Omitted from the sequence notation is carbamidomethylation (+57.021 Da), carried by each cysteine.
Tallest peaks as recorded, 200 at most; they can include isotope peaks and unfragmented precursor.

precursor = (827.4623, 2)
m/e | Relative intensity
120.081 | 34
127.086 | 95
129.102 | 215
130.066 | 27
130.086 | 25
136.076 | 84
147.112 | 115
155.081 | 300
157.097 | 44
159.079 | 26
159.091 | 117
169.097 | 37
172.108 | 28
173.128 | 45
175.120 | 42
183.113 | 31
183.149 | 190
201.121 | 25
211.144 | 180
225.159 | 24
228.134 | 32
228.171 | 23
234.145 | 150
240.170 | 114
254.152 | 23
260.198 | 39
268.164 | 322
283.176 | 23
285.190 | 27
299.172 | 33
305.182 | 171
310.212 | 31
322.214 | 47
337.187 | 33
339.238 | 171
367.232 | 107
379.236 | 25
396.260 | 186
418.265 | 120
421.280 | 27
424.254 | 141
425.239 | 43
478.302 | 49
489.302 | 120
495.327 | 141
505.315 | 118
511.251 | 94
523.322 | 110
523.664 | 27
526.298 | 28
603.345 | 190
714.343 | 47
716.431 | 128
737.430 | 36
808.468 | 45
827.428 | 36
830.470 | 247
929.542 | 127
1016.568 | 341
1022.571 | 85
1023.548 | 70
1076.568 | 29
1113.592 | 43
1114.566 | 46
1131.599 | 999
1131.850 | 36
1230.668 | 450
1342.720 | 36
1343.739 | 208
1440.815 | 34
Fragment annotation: 147.112 y1 +K, 234.145 y2 +S, 305.182 y3 +A, 418.265 y4 +L, 489.302 y5 +A, 603.345 y6 +N, 716.431 y7 +I, 830.470 y8 +N, 929.542 y9 +V, 1016.568 y10 +S, 1131.599 y11 +D, 1230.668 y12 +V, 1343.739 y13 +L, 1440.815 y14 +P, 157.097 b2 +GV, 424.254 b5 +GPL, 523.322 b6 +V, 130.086 y1-NH3, 1113.592 y11-H2O, 1114.566 y11-NH3, 505.315 b6-H2O, 129.102 a2, 396.260 a5, 495.327 a6, 127.086 internal GP-CO, 155.081 internal GP, 183.149 internal PL-CO, 211.144 internal PL, 228.134 internal NI, 254.152 internal VGP, 268.164 internal GPL, 299.172 internal INA, 310.212 internal PLV, 367.232 internal VGPL, 425.239 internal PLVD
Assignment: GVGPLVDSVNINALASK, 99%
Elemental formula: C72H124N20O24 | Calculated mass: 1652.9097 Da | Precursor mass error: +0.2 ppm | Intensity explained: 78% | Bonds covered: 15 of 16 | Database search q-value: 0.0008 | Specificity: one end was not made by the enzyme | Residues the ladder does not order: G1-V2

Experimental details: Cleaved with trypsin. Instrument for these spectra: Q Exactive Plus.